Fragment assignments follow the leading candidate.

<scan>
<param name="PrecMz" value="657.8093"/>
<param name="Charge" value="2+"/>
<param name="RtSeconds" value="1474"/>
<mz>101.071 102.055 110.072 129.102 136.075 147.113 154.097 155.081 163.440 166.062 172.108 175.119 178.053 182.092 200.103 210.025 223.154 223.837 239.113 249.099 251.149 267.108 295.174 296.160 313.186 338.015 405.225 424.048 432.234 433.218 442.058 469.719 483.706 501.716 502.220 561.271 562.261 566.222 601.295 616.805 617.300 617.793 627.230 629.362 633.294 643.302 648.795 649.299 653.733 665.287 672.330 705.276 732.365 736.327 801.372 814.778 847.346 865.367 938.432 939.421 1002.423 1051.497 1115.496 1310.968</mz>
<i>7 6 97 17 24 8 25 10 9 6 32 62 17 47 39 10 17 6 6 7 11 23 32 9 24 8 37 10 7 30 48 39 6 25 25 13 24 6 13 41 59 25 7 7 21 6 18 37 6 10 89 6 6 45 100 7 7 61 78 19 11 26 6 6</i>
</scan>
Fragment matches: y1 175.119; y4 566.222; y5 665.287; y6 736.327; y7 865.367; y8 1002.423; y8 2+ 501.716; y9 1115.496; b2 200.103; b3 313.186; y4-CH4SO 502.220; y5-CH4SO 601.295; y6-CH4SO 672.330; y7-CH4SO 801.372; y7-H2O 847.346; y8-CH4SO 938.432; y8-CH4SO 2+ 469.719; b2-H2O 182.092; b3-H2O 295.174; b3-NH3 296.160; b4-H2O 432.234; b4-NH3 433.218; b5-H2O 561.271; b5-NH3 562.261; b6-NH3 633.294; b7-NH3 732.365; a1 101.071; a2 172.108; precursor-H2O 2+ 648.795; precursor-NH3 2+ 649.299; internal LH-CO 223.154; internal HE-CO 239.113; internal HE-H2O 249.099; internal LH 251.149; internal HE 267.108; immonium E 102.055; immonium H 110.072
Candidates:
* QALHEAVEM(+15.99)DR - 99%
PTMs: oxidation on M9 | Monoisotopic mass: 1313.6034 Da | Share of listed intensity explained: 70% | Cleavages seen: 7 of 10 | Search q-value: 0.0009 | Measured neutral mass: 1313.604 Da

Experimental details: Sample species: Sus scrofa domesticus. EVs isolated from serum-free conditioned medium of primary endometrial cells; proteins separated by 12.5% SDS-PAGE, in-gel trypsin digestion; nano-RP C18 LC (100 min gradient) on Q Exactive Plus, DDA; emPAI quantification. Peptides were generated by digestion with trypsin.